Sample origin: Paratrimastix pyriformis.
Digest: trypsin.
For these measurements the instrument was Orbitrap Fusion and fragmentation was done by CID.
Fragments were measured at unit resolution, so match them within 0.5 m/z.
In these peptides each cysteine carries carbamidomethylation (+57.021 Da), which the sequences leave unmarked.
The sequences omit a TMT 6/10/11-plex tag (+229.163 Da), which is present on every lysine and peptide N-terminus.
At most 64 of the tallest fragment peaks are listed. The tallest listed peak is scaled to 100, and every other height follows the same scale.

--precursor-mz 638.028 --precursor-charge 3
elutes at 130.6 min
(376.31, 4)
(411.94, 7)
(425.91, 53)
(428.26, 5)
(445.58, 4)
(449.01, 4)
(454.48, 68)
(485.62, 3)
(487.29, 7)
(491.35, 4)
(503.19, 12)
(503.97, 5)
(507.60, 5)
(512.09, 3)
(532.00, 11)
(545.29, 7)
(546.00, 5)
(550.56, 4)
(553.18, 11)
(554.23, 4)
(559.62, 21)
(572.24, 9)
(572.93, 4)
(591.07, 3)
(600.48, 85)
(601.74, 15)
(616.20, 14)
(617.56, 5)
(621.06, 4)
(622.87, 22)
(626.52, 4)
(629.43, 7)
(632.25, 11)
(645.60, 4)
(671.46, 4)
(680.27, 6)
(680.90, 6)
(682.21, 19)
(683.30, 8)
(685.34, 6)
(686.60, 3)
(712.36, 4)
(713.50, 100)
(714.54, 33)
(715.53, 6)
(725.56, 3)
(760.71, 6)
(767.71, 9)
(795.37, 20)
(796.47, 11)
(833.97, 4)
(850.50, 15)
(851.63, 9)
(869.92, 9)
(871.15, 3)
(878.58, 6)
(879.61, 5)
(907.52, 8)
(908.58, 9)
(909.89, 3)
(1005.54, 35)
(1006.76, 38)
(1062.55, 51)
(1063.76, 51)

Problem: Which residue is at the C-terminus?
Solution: R (arginine).

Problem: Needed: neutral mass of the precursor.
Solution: Take the m/z, subtract 1.00728, multiply what remains by 3, and you get 1911.062 Da.

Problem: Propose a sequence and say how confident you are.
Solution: LGSLLHGPILECFAR (prob. 0.99)

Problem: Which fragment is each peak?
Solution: 553.18 y4; 682.21 y5; 795.37 y6; 908.58 y7; 1005.54 y8; 1062.55 y9; 532.00 y9++; 487.29 b3; 850.50 b6; 425.91 b6++; 907.52 b7; 454.48 b7++; 559.62 b9++; 616.20 b10++; 833.97 b13++; 869.92 b14++; 503.19 y8++ or b8++; 600.48 y10++ or b4; 713.50 b5 or y12++; 632.25 prec-H2O+++; 554.23 y4 M+1; 683.30 y5 M+1; 796.47 y6 M+1; 851.63 b6 M+1

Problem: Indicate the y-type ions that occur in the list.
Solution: y4, y5, y6, y7, y8 and y9.